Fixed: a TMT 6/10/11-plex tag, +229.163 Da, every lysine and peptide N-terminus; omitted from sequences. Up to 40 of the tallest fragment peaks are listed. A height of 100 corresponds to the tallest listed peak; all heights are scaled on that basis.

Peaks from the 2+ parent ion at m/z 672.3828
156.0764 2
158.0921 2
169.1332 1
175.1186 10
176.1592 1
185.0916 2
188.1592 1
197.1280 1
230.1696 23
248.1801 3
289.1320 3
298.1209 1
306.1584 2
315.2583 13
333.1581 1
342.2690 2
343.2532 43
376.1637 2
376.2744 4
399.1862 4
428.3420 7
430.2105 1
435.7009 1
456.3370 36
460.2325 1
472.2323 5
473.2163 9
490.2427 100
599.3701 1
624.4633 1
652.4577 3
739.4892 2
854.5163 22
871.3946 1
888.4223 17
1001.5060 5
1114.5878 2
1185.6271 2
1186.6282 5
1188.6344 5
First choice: LIPVSDPSMR, 99%
Calculated monoisotopic mass: 1342.7482 Da; Mass error: +2.1 ppm; Cleavages seen: 7 of 9; Protein's organism: Drosophila melanogaster
Peak annotations: 158.0921 -> y1-NH3 | 169.1332 -> internal PV-CO | 175.1186 -> y1 | 185.0916 -> internal PS | 197.1280 -> internal PV | 230.1696 -> tag ion | 289.1320 -> y2-NH3 | 306.1584 -> y2 | 315.2583 -> a1 | 343.2532 -> b1 | 376.1637 -> y3-NH3 | 399.1862 -> internal PVSD | 428.3420 -> a2 | 456.3370 -> b2 | 472.2323 -> y4-H2O | 473.2163 -> y4-NH3 | 490.2427 -> y4 | 624.4633 -> a4 | 652.4577 -> b4 | 739.4892 -> b5 | 854.5163 -> b6 | 871.3946 -> y8-NH3 | 888.4223 -> y8 | 1001.5060 -> y9

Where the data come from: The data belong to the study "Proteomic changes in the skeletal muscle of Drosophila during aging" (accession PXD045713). In terms of species, the sample is from Drosophila melanogaster. The study asks how the skeletal muscle proteome of Drosophila changes with age, as part of work on the ubiquitin-conjugating enzyme UBE2D/eff in proteostasis. Thoraces from young (1-week) and old (8-week) male w1118 flies (5 biological replicates each) were TMT-labelled, pooled and fractionated, so every run holds all samples. Sample conditions: run type: fraction series; strain: w1118; material: thorax (skeletal muscle), male; mixed conditions: age 1 week and 8 weeks; fraction: 3. Proteolytic enzyme: trypsin. The measurements used Orbitrap Fusion as the mass spectrometer and HCD for fragmentation.